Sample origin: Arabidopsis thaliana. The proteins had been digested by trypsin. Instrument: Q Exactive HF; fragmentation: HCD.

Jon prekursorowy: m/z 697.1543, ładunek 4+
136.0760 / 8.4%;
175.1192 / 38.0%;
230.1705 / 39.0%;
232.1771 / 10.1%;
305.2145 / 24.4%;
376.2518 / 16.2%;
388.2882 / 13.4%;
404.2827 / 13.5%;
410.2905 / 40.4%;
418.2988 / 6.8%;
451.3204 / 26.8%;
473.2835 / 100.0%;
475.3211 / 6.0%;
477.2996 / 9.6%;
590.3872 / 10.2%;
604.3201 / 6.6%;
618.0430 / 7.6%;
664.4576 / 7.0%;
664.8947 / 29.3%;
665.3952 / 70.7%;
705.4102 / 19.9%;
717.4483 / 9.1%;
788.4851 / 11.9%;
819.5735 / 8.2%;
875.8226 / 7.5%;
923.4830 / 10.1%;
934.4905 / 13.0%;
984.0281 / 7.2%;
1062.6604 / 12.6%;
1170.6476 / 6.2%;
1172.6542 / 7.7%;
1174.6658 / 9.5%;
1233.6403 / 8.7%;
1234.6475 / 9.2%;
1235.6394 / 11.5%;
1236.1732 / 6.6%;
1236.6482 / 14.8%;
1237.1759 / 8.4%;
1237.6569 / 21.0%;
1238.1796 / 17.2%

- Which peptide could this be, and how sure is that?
  [TMTpro]-ATLDNDEEK[TMTpro]VGADIVK[TMTpro]R (prob. 0.99)

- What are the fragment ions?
  y1 175.1192; intact tag 305.2145; b1 376.2518; y4++ 410.2905; b2 477.2996; b3 590.3872; y11+++ 618.0430; b4 705.4102; y4 819.5735; y7 1062.6604

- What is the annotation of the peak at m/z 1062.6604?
  The signal at m/z 1062.6604 corresponds to y7, namely the last 7 residues (GADIVKR), charge 1+.

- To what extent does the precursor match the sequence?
  Since the calculated m/z is 697.1524, the error works out to +2.8 ppm.

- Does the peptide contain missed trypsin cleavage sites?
  Total missed: 2 (after K9 and K16).